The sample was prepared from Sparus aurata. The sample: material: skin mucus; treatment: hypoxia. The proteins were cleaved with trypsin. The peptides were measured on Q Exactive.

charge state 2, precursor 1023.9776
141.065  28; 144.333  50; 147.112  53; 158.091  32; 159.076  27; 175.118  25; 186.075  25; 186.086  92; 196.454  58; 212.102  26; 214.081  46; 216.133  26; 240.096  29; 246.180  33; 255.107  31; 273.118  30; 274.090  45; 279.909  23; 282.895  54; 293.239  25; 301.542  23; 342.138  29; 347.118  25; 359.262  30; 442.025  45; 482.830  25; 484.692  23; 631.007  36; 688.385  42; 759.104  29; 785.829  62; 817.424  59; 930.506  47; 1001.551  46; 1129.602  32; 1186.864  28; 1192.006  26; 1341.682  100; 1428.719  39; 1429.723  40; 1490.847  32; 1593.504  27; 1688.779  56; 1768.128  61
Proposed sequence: NASSGSDSPDQALEAEEIVK (very strong, 99%)
Formula: C83H135N23O37; Theoretical neutral mass: 2045.9389 Da; Precursor mass error: +0.8 ppm; Intensity explained: 47%; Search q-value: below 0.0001; Organism: Sparus aurata; Precursor neutral mass: 2045.941 Da; Order not shown by the fragments: N1-A2, S4-D7, P9-D10, A15-E17
Interpreted peaks: 147.112 -> y1 +K; 246.180 -> y2 +V; 359.262 -> y3 +I; 688.385 -> y6 +AEE; 817.424 -> y7 +E; 930.506 -> y8 +L; 1001.551 -> y9 +A; 1129.602 -> y10 +Q; 1341.682 -> y12 +PD; 1428.719 -> y13 +S; 186.086 -> b2 +NA; 273.118 -> b3 +S; 255.107 -> b3-H2O; 342.138 -> b4-H2O; 158.091 -> a2; 141.065 -> AS-H2O internal; 159.076 -> AS internal; 347.118 -> SGSD internal; 1429.723 -> y13 13C